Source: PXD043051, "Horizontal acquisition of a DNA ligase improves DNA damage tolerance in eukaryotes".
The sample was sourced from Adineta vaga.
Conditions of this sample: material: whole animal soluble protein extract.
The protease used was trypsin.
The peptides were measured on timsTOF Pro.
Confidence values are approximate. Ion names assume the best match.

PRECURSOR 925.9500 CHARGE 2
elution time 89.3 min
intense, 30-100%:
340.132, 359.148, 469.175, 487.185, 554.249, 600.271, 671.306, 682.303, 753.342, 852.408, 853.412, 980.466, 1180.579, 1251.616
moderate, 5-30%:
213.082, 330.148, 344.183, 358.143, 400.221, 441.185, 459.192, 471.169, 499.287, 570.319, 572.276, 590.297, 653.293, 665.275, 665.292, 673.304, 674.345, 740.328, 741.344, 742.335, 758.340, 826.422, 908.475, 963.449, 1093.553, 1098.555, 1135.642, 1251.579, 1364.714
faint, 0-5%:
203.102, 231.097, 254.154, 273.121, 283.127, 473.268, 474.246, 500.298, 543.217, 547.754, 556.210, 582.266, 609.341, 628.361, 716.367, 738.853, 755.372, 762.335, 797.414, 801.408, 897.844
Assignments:
  554.25 y4
  682.30 y5
  753.34 y6
  852.41 y7
  980.47 y8
  1093.55 y9
  1180.58 y10
  1251.62 y11
  1364.71 y12
  358.14 b3
  487.19 b4
  600.27 b5
  671.31 b6
  758.34 b7
  1098.56 b10
  665.28 y5-17
  963.45 y8-17
  674.35 y12-17^2
  340.13 b3-18
  469.18 b4-18
  582.27 b5-18
  653.29 b6-18
  740.33 b7-18
  853.41 b8-18
  330.15 a3
  459.19 a4
  572.28 a5
  203.10 internal TE-28
  231.10 internal TE
  344.18 internal LTE
  400.22 internal ASIQ
Top candidate: C[Pyro-carbamidomethyl]LTEIASIQVAQYEDK
Conf.: 70%
Also possible: other - 30%
Neutral mass: 1849.885 Da